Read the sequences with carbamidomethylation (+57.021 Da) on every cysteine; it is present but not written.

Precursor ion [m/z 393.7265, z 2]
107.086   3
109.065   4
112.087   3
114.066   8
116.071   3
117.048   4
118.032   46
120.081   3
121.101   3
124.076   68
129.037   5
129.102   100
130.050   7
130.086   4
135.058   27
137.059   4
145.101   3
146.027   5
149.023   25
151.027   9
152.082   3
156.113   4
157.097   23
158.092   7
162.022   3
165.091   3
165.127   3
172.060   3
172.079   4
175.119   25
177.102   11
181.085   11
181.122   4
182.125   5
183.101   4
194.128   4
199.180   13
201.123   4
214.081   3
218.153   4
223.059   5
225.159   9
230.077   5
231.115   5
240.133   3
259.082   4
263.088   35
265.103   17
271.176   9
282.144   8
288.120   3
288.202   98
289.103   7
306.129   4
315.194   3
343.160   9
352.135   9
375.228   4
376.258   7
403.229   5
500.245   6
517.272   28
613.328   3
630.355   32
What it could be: {"GVINDLR": 0.99}
Modifications: none
Chemical formula: C33H59N11O11
Bonds covered: 5 of 6
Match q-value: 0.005
Observed mass: 785.438 Da
Ion assignments: y1 (175.119) | y2 (288.202) | y3 (403.229) | y4 (517.272) | y5 (630.355) | b2 (157.097) | y1-NH3 (158.092) | y2-NH3 (271.176) | y4-NH3 (500.245) | y5-NH3 (613.328) | a2 (129.102) | internal ND (230.077) | internal IND (343.160) | imm R-NH3 (112.087)

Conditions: The sample was digested using trypsin.